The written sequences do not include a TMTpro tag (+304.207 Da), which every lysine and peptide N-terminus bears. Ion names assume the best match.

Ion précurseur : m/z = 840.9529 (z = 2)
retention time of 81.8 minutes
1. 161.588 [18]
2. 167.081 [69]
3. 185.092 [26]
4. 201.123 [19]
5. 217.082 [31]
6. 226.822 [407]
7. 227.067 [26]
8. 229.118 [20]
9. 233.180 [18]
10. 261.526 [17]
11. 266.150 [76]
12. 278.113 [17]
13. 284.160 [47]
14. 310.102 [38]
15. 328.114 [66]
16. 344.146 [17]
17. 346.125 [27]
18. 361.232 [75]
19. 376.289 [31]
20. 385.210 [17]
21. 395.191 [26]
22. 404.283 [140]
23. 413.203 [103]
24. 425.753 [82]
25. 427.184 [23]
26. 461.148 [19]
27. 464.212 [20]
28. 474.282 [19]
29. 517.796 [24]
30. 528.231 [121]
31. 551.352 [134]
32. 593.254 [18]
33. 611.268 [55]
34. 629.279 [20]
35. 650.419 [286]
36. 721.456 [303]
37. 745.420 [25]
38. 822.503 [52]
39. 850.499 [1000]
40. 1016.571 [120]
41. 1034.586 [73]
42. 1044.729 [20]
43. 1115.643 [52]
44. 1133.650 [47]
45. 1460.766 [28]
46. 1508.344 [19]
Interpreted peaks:
- 404.283: b1
- 551.352: b2
- 650.419: b3
- 721.456: b4
- 850.499: b5
- 1034.586: b7
- 1133.650: b8
- 1016.571: b7-H2O
- 1115.643: b8-H2O
- 1460.766: b11-H2O
- 376.289: a1
- 822.503: a5
- 167.081: int(PS-H2O)
- 185.092: int(PS)
- 201.123: int(VE-CO)
- 217.082: int(DT)
- 229.118: int(VE)
- 266.150: int(PSV-H2O)
- 284.160: int(PSV)
- 328.114: int(EDT-H2O)
- 344.146: int(VED)
- 346.125: int(EDT)
- 413.203: int(EPSV)
- 528.231: int(PSVED)
- 629.279: int(PSVEDT)
Proposed sequence: VFVAEPSVEDTIA [very strong]
Calculated mass: 1679.8943 Da
Precursor error: -1.8 ppm
Explained intensity: 75%
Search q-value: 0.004
Measured neutral mass: 1679.891 Da

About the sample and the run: The protease used was trypsin. The mass spectrometer used for acquisition was Orbitrap Fusion Lumos.